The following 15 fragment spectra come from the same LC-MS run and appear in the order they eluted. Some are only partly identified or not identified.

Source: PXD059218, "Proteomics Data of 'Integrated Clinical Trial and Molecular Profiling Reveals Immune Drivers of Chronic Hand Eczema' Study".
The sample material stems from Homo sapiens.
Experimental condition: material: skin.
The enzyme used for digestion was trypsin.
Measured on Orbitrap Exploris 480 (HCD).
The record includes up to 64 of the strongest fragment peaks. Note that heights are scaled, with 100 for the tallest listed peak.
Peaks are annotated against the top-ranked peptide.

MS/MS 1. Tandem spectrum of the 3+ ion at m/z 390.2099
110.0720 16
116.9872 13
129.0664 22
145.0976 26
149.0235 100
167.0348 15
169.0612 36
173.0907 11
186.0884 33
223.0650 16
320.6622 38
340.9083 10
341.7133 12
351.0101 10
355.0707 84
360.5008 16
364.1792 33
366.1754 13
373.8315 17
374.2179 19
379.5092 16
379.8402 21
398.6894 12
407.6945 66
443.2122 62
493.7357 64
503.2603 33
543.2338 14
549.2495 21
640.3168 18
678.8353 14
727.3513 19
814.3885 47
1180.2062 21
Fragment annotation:
Imm-H 110.0720
y5 2+ 320.6622
y3 374.2179
y4 503.2603
y5 640.3168
Candidates, best first:
1. QRSRHEQAR as its M+1 isotope (0.65)
2. none of these (0.35)

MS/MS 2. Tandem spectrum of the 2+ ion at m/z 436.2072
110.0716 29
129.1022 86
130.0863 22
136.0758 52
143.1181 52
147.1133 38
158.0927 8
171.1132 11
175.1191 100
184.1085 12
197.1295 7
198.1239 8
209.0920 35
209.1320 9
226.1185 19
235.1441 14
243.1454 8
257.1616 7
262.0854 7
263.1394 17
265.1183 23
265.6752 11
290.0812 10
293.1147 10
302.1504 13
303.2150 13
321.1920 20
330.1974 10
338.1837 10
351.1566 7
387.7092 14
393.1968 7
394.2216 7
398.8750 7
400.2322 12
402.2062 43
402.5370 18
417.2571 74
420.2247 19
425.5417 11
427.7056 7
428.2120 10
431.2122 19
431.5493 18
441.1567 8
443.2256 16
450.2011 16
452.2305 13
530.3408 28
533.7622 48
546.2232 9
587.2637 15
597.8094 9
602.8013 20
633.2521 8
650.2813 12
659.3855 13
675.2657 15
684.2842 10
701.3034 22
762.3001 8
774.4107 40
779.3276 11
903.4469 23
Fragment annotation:
Imm-H 110.0716
y1-H2O 129.1022
y1-NH3 130.0863
a2 143.1181
y1 147.1133
b2 171.1132
a3 257.1616
y6 2+ 351.1566
y4 450.2011
y5 587.2637
y6-NH3 684.2842
y6 701.3034
Candidates, best first:
1. GLNHGMDK (0.75)
2. none of these (0.25)

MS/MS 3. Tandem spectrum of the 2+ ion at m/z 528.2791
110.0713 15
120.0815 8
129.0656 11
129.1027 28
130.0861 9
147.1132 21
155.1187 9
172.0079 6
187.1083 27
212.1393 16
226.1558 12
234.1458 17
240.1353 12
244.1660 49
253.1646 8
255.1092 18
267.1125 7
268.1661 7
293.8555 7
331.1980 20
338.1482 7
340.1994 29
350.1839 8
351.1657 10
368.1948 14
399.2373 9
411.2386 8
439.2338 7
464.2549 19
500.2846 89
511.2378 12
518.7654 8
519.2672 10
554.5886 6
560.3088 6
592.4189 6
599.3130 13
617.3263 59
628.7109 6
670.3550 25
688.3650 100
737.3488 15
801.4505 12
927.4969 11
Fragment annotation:
b2 129.0656
y1-H2O 129.1027
y1-NH3 130.0861
y1 147.1132
y2-H2O 226.1558
GS[Dehydrated]I internal 240.1353
y2 244.1660
b4 255.1092
y3 331.1980
a5 340.1994
b5-H2O 350.1839
b5 368.1948
a6 411.2386
b6 439.2338
y11 2+ 464.2549
prec-H2O 2+ 519.2672
y6 560.3088
y7-H2O 599.3130
y7 617.3263
y8-H2O 670.3550
y8 688.3650
y9 801.4505
y11 927.4969
Candidates, best first:
1. GAGS[Dehydrated]IAGASASPK (0.85)
2. none of these (0.15)
Formula: C44H74N14O16
Monoisotopic mass: 1054.5407 Da
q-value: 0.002
Organism: Homo sapiens

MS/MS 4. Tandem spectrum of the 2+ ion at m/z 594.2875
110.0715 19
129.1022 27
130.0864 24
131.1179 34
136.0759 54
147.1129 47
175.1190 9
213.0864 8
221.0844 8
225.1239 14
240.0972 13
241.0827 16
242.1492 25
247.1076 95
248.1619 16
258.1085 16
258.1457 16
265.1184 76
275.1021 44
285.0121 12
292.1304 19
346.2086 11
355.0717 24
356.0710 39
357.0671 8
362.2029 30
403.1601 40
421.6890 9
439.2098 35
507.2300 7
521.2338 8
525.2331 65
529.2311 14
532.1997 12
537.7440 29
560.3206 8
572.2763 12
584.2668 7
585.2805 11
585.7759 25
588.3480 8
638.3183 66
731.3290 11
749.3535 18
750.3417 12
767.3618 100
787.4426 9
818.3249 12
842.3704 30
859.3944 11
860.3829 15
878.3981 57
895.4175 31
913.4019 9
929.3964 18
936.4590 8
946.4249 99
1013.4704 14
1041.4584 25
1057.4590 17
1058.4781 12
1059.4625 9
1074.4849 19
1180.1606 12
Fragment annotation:
y1-H2O 129.1022
y1-NH3 130.0864
y1 147.1129
b2-NH3 225.1239
b2 242.1492
y2-NH3 258.1457
y3 346.2086
y7-NH3 2+ 421.6890
y9-NH3 2+ 529.2311
y9 2+ 537.7440
y5 584.2668
prec-H2O 2+ 585.2805
prec-NH3 2+ 585.7759
y6 731.3290
b7 842.3704
y7 859.3944
b8 913.4019
y8-NH3 929.3964
y8 946.4249
a9 1013.4704
b9 1041.4584
y9-NH3 1057.4590
y9 1074.4849
Candidates, best first:
1. IQSQFTDAQK with a sodium ion in place of a proton (+21.982 Da); the site is not settled (0.90)
Organism: Homo sapiens

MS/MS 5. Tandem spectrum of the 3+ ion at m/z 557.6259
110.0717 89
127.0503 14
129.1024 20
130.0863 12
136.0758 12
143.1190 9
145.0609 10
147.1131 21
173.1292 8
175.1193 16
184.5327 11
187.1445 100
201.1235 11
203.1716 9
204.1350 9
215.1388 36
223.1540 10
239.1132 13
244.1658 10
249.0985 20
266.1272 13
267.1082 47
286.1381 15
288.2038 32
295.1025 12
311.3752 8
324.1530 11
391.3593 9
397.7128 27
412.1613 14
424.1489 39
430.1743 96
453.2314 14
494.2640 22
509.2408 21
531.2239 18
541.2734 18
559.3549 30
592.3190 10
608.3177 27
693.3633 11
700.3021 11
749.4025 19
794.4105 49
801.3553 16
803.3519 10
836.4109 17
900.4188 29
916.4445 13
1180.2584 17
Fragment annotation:
Imm-H 110.0717
y1-H2O 129.1024
y1-NH3 130.0863
a2 145.0609
y1 147.1131
y2 204.1350
b3 286.1381
y8 2+ 397.7128
y9-NH3 2+ 453.2314
y5 541.2734
y12 2+ 608.3177
y14 2+ 693.3633
b8 749.4025
y8 794.4105
Candidates, best first:
1. GDIAVHGVQPGVHEAGK (0.90)
Formula: C72H115N23O23
Monoisotopic mass: 1669.8536 Da
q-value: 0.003
Organism: Homo sapiens

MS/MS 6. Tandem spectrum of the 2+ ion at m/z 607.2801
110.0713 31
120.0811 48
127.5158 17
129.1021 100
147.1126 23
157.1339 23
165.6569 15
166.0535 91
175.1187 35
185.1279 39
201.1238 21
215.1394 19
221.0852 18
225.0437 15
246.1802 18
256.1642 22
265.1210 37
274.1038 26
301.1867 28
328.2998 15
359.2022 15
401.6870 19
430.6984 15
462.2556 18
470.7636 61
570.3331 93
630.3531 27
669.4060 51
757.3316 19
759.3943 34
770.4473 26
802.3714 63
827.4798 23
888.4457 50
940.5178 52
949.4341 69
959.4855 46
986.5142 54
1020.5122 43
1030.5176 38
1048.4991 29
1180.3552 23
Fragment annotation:
Imm-F 120.0811
y1 166.0535
y2-CH4SO 201.1238
y2 265.1210
b3 359.2022
b7 2+ 401.6870
b7 802.3714
b8 949.4341
a9 1020.5122
b9 1048.4991
Candidates, best first:
1. RTTAENEFVM[Oxidation] (0.65)
2. none of these (0.35)

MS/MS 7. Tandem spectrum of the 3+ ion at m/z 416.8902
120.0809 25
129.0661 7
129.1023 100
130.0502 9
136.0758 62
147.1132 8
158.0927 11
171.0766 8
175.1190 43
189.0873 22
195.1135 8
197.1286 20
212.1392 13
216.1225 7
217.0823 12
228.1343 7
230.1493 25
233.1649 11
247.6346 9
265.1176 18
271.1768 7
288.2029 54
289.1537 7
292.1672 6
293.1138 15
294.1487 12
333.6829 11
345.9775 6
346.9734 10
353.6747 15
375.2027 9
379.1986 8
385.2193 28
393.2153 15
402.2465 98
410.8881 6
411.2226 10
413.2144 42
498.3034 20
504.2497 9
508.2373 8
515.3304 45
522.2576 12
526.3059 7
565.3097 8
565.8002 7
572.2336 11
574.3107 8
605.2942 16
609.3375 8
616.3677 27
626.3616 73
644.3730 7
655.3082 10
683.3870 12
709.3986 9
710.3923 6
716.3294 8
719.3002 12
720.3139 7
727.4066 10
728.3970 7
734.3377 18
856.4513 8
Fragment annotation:
Imm-Y 136.0758
y1-NH3 158.0927
y1 175.1190
b2-H2O 212.1392
LN internal 228.1343
b2 230.1493
YE-CO internal 265.1176
y2-NH3 271.1768
y2 288.2029
KY internal 292.1672
YE internal 293.1138
b5-H2O 2+ 294.1487
b3-H2O 375.2027
y3-NH3 385.2193
b3 393.2153
y3 402.2465
prec-H2O 3+ 410.8881
y4-NH3 498.3034
b4-H2O 504.2497
y4 515.3304
b4 522.2576
y9-H2O 2+ 565.3097
y9-NH3 2+ 565.8002
y9 2+ 574.3107
b5 605.2942
y5-H2O 626.3616
y5 644.3730
y6-H2O 709.3986
y6-NH3 710.3923
b6-H2O 716.3294
y6 727.4066
b6 734.3377
y7 856.4513
Candidates, best first:
1. TKYET[Dehydrated]ELNLR (0.55)
2. TKYETE[Dehydrated]LNLR (0.35)
Organism: Homo sapiens

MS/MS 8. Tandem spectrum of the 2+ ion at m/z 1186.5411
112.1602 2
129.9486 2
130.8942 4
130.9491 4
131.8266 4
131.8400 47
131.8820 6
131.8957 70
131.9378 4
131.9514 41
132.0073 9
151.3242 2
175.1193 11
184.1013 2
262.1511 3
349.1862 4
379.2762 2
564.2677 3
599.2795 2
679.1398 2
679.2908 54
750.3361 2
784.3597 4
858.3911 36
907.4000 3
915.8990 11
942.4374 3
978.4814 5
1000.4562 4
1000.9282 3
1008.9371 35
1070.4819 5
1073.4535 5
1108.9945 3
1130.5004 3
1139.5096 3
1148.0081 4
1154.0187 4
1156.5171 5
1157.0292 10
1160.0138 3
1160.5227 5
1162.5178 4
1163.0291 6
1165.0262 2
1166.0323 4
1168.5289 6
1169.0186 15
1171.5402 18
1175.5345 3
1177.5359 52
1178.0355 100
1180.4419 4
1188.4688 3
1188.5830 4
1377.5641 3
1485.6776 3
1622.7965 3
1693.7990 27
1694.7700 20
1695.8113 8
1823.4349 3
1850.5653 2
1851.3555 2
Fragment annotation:
y1 175.1193
y2 262.1511
y3 349.1862
b5 564.2677
y5 599.2795
b6 679.2908
b7 750.3361
y7 784.3597
y9 942.4374
b9 1000.4562
y10 1070.4819
y20 2+ 1073.4535
b11-H2O 1156.5171
prec-H2O 2+ 1177.5359
prec-NH3 2+ 1178.0355
y14 1485.6776
y16 1693.7990
Candidates, best first:
1. LLEGEDAHLSSQQASGQSYSSR plus a sodium ion in place of a proton (+21.982 Da), site not determined (0.90)
Organism: Homo sapiens

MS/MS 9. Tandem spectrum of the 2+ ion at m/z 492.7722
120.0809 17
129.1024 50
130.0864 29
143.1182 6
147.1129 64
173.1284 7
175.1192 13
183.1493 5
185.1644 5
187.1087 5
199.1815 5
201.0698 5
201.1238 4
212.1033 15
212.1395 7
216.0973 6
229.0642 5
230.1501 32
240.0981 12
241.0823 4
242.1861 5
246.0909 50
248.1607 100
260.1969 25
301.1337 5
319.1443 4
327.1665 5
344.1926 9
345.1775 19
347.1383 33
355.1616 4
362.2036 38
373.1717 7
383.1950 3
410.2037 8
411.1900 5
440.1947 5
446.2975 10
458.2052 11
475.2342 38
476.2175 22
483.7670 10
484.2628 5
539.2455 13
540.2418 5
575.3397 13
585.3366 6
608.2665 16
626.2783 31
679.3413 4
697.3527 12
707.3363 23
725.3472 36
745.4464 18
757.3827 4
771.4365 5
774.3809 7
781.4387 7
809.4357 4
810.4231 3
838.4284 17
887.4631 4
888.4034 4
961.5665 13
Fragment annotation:
y1-H2O 129.1024
y1-NH3 130.0864
y1 147.1129
a2 212.1033
b2 240.0981
y2-H2O 242.1861
y2 260.1969
b4 410.2037
E[Dehydrated]GLE internal 411.1900
y4 446.2975
prec-H2O 2+ 483.7670
prec-NH3 2+ 484.2628
b5 539.2455
y5 575.3397
b6-H2O 608.2665
b6 626.2783
a7 697.3527
b7-H2O 707.3363
b7 725.3472
y7 745.4464
b8 838.4284
Candidates, best first:
1. QE[Dehydrated]GLESVLK (0.85)
2. none of these (0.15)
Formula: C43H73N11O15
Monoisotopic mass: 983.5288 Da
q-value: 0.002
Organism: Homo sapiens

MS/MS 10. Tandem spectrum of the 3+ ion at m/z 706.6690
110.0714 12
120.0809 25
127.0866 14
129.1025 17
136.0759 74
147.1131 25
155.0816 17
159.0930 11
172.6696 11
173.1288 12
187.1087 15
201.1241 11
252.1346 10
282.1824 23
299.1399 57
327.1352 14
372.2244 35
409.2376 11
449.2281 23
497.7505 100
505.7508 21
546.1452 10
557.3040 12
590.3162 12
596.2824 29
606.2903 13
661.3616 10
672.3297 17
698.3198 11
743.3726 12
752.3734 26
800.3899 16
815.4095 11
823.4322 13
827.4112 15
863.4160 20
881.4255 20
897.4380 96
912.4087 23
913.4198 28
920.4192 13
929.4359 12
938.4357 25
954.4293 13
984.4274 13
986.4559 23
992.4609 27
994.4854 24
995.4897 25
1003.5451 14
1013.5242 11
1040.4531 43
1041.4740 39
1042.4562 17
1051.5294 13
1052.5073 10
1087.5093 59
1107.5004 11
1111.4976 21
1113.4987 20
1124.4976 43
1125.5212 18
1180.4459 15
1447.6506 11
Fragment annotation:
Imm-F 120.0809
y1-H2O 129.1025
y1 147.1131
y2-NH3 201.1241
GPP internal 252.1346
y4 372.2244
y10 2+ 449.2281
y11 2+ 497.7505
y6 557.3040
y7 672.3297
y8 743.3726
y9 800.3899
y20 2+ 881.4255
y10 897.4380
y11 994.4854
y11 isotope 995.4897
y12 1051.5294
b13 1124.4976
Candidates, best first:
1. GEP[Oxidation]GPP[Oxidation]GPAGFAGPPGADGQPGAK (0.35)
2. none of these (0.65)

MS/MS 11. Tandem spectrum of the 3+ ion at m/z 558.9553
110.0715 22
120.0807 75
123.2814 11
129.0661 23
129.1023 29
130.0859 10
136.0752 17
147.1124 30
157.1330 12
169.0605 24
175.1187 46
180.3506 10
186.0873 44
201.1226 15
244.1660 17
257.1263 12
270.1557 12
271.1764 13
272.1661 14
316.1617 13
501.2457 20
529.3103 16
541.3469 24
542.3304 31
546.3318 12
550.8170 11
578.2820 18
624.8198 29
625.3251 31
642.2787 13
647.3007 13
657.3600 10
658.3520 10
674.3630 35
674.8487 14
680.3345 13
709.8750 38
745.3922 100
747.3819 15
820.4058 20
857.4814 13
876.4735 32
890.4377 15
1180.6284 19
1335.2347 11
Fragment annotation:
b2-NH3 169.0605
y1 175.1187
b2 186.0873
b3 257.1263
y5 529.3103
y11 2+ 624.8198
y11 2+ isotope 625.3251
y12 2+ 674.3630
y6 680.3345
y13 2+ 709.8750
y14 2+ 745.3922
Candidates, best first:
1. GQAAVQQLQAEGLSPR with a sodium ion in place of a proton (+21.982 Da); the site is not settled (0.40)
2. none of these (0.60)

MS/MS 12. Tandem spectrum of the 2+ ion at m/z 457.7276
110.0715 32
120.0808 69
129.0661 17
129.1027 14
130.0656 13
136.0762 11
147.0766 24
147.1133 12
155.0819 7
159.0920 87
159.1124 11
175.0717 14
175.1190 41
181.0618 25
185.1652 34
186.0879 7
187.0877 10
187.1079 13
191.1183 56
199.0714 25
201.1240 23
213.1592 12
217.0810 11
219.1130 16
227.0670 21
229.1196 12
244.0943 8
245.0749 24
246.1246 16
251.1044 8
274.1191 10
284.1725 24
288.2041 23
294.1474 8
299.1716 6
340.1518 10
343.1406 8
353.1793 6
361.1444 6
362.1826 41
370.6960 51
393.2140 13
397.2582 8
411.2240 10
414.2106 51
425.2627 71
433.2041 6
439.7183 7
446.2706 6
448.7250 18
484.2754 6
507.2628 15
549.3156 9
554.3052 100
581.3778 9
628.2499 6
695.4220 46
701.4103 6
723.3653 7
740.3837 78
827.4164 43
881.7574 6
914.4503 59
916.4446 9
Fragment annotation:
Imm-H 110.0715
a2 147.0766
Imm-W 159.0920
b2 175.0717
y1 175.1190
SW-CO internal 246.1246
SW internal 274.1191
y2 288.2041
b3-H2O 343.1406
y5-NH3 2+ 362.1826
y5 2+ 370.6960
y6 2+ 414.2106
y3 425.2627
prec-H2O 2+ 448.7250
y4 554.3052
y5 740.3837
y6 827.4164
prec 914.4503
Candidates, best first:
1. SSWEHIR (0.99)
Formula: C40H59N13O12
Monoisotopic mass: 913.4406 Da
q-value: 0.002
Organism: Homo sapiens

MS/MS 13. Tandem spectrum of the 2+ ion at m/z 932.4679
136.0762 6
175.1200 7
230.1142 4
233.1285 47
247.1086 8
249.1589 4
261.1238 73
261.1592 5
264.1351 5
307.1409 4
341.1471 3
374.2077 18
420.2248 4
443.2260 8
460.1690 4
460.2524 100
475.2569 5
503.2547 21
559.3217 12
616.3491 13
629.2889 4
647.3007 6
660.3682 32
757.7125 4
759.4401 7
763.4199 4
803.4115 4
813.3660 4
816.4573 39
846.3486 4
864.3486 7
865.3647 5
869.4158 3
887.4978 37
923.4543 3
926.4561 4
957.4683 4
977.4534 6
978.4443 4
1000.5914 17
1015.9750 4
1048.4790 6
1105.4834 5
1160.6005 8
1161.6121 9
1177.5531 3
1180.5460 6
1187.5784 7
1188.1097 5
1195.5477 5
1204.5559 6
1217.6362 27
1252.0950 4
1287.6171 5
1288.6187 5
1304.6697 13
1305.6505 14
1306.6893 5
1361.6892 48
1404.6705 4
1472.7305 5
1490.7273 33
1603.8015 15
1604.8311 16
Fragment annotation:
Imm-Y 136.0762
y1 175.1200
a2 233.1285
b2 261.1238
b3 374.2077
y4-NH3 443.2260
y4 460.2524
a4 475.2569
b4 503.2547
y5 559.3217
b6-H2O 629.2889
b6 647.3007
y6 660.3682
y7 759.4401
y8 816.4573
b8-H2O 846.3486
b8 864.3486
y9 887.4978
prec-H2O 2+ 923.4543
b9 977.4534
y10 1000.5914
b10 1048.4790
b11 1105.4834
y11 1160.6005
y11 isotope 1161.6121
b12 1204.5559
y12 1217.6362
b13-H2O 1287.6171
b13-H2O isotope 1288.6187
y13 1304.6697
y14 1361.6892
b14 1404.6705
y15-H2O 1472.7305
y15 1490.7273
y16 1603.8015
Candidates, best first:
1. PYLEGSGC[Carbamidomethyl]IAGVTVPSTR (0.99)
Formula: C80H130N22O27S
Monoisotopic mass: 1862.9196 Da
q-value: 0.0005
Organism: Homo sapiens

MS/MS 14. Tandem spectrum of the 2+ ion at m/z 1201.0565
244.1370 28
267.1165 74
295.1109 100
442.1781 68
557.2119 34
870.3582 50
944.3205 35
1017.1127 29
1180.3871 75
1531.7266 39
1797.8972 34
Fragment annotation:
a2 267.1165
b2 295.1109
b3 442.1781
b4 557.2119
b7 870.3582
y14 1531.7266
Candidates, best first:
1. M[Oxidation]FFDAELSQMQTHVSDTSVVL (0.60)
2. none of these (0.40)

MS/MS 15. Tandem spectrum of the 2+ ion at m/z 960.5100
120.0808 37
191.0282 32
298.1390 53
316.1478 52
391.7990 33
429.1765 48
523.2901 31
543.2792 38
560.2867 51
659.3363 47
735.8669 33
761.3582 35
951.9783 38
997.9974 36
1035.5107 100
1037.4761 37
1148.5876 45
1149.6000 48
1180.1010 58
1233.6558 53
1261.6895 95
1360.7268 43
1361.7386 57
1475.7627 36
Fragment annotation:
b3-H2O 298.1390
b3 316.1478
b4-H2O 429.1765
y5-NH3 543.2792
b6 659.3363
prec-NH3 2+ 951.9783
y9 1035.5107
y10 1148.5876
y10 isotope 1149.6000
y11 1261.6895
b12 1360.7268
b12 isotope 1361.7386
b13 1475.7627
Candidates, best first:
1. DLSMIVLLPNEIDGLQK, carrying a sodium ion in place of a proton (+21.982 Da) at an undetermined site (0.40)
2. none of these (0.60)